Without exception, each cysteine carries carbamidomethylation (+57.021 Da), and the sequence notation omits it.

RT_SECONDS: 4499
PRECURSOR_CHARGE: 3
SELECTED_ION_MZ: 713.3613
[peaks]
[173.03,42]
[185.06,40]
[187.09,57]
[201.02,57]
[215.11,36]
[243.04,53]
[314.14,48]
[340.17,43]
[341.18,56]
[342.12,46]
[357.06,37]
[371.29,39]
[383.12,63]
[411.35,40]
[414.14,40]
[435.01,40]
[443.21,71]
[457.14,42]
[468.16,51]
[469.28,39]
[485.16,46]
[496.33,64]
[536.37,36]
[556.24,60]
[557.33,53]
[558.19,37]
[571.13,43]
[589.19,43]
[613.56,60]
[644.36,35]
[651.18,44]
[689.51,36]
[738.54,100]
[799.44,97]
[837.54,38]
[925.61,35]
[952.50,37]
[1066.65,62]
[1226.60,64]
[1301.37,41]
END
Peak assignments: a2 = 215.11, b2 = 243.04, b3 = 314.14, y3 = 383.12, b4 = 443.21, y4 = 496.33, b5 = 556.24, b11^2+ = 651.18, y6 = 738.54, b7 = 799.44, y7 = 837.54, y8 = 952.50, y9 = 1066.65, y10 = 1226.60, b11 = 1301.37
Peptide call: IEAELQDICNDVLELLDK[Label:13C(6)15N(2)] (confidence 99%)
Theoretical neutral mass: 2137.0704 Da
Taxon: Homo sapiens
Measured neutral mass: 2137.062 Da
Order not shown by the fragments: I1-E2, Q6-D7, L13-E14, L16-K18

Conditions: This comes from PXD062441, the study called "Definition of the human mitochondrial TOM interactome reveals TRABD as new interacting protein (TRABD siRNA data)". The sample analysed here came from Homo sapiens. Experimental condition: strain: HEK293 Flp-In T-REx; material: whole cell lysate; medium: SILAC DMEM high glucose with 10% dialyzed FBS; time: 72 h after siRNA transfection; silac mix: TRABD siRNA versus non-targeting siRNA. Proteins were subjected to digestion with trypsin. Fragmentation was carried out by HCD, with Orbitrap Ascend as the instrument. Expect fragment mass errors of up to 0.5 m/z.